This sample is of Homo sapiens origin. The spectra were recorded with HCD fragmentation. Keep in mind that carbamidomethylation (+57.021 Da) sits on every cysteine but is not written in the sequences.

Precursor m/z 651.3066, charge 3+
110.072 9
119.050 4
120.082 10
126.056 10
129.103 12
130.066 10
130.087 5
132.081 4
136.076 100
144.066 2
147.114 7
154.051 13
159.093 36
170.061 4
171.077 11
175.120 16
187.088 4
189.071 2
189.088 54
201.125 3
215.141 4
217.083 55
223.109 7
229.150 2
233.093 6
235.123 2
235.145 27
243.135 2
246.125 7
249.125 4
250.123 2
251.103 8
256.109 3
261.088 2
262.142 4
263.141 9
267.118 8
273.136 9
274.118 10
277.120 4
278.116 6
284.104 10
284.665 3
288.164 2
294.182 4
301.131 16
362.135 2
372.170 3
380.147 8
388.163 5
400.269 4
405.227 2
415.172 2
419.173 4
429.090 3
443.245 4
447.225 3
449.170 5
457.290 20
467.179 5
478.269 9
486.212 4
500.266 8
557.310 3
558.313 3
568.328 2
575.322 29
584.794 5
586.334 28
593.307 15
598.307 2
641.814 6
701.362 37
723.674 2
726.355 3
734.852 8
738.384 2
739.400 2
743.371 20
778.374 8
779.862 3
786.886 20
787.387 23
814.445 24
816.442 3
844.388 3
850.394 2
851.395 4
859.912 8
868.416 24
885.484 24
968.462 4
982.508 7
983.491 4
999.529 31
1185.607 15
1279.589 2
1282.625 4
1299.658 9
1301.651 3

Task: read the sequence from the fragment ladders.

The neutral mass is 1950.898 Da for the 3+ precursor at m/z 651.3066.

Take water plus a proton (19.018) as the start and read the y series from the C-terminus:
y1 175.120: +156.102 = R
y3 400.269: +225.149 = a gap that may be K + P (this step gives no order)
y4 457.290: +57.021 = G
y5 586.334: +129.044 = E
y6 701.362: +115.028 = D
y7 814.445: +113.083 = L/I
y8 885.484: +71.039 = A
y9 999.529: +114.045 = N
y10 1185.607: +186.078 = W
y11 1299.658: +114.051 = N
Intact peptide (MH+) less the final y ion: 652.25 = a gap that this step does not resolve

From the N-terminus, the b series, with one proton (1.007) as its origin:
b2 217.083: +216.076 = a gap that may be D + T, or E + S (this step gives no order)
b3 380.147: +163.064 = Y
b4 467.179: +87.032 = S

From b 467.179, y 1299.658 and the neutral mass: 186.08 = W

So far the sequence reads {216.076}YSWNWNALDEG{225.149}R, with masses in place of the unread parts. I and L are not distinguished.

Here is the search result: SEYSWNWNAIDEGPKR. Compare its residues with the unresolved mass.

The gap of 216.076 is SE, calculated 216.075.
The gap of 225.149 is PK, calculated 225.148.
Calculated mass 1950.886 Da; observed 1950.898 Da.

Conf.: 0.99
Peak identities: 175.120 -> y1 | 400.269 -> y3 | 457.290 -> y4 | 229.150 -> y4 2+ | 586.334 -> y5 | 701.362 -> y6 | 814.445 -> y7 | 885.484 -> y8 | 443.245 -> y8 2+ | 999.529 -> y9 | 500.266 -> y9 2+ | 1185.607 -> y10 | 593.307 -> y10 2+ | 1299.658 -> y11 | 743.371 -> y12 2+ | 786.886 -> y13 2+ | 868.416 -> y14 2+ | 217.083 -> b2 | 380.147 -> b3 | 467.179 -> b4 | 568.328 -> y5-H2O | 284.665 -> y5-H2O 2+ | 982.508 -> y9-NH3 | 584.794 -> y10-NH3 2+ | 1282.625 -> y11-NH3 | 641.814 -> y11-NH3 2+ | 734.852 -> y12-NH3 2+ | 778.374 -> y13-NH3 2+ | 859.912 -> y14-NH3 2+ | 362.135 -> b3-H2O | 449.170 -> b4-H2O | 189.088 -> a2 | 223.109 -> internal YS-CO | 233.093 -> internal YS-H2O | 246.125 -> internal SW-CO | 251.103 -> internal YS | 256.109 -> internal SW-H2O | 273.136 -> internal WN-CO | 274.118 -> internal SW | 301.131 -> internal WN | 372.170 -> internal WNA | 388.163 -> internal SWN | 415.172 -> internal NWN | 486.212 -> internal NWNA | 136.076 -> immonium Y | 159.093 -> immonium W | 787.387 -> y13 2+ 13C